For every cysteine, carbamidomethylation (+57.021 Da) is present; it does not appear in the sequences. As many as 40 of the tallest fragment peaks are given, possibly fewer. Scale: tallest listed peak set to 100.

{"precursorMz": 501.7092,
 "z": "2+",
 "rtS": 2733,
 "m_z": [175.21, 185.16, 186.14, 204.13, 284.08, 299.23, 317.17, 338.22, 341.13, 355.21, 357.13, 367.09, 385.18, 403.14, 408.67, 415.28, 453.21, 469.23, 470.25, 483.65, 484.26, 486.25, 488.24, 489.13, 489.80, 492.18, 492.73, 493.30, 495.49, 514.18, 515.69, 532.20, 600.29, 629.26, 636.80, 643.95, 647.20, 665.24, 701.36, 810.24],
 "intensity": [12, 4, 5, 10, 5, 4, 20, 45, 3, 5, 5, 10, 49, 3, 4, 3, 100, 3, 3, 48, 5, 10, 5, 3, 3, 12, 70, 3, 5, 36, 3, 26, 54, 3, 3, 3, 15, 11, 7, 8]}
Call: EGDTFDYR (99%)
Modified residues: none | Calculated mass: 1001.4090 Da | Mass error: -5.2 ppm | Share of listed intensity explained: 65% | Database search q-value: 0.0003 | Source protein: 4-hydroxy-3-methylbut-2-en-1-yl diphosphate synthase (ferredoxin), chloroplastic (AB1Y20_000361, A0AB34K8B9) | Protein positions: 394-401 | Species: Prymnesium parvum | Observed mass: 1001.404 Da
Ion assignments:
  175.21 y1+
  284.08 b3-H2O+
  338.22 y2+
  385.18 b4-H2O+
  403.14 b4+
  408.67 y6++
  453.21 y3+
  492.73 precursor-H2O++
  532.20 b5-H2O+
  600.29 y4+
  647.20 b6-H2O+
  665.24 b6+
  701.36 y5+
  810.24 b7-H2O+

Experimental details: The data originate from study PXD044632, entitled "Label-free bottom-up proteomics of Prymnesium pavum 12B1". The sample is from Prymnesium parvum. The peptides come from proteins digested with trypsin. Fragmentation was carried out by CID, with Orbitrap Fusion as the instrument. Low-resolution MS/MS; allow 0.5 m/z on fragment masses.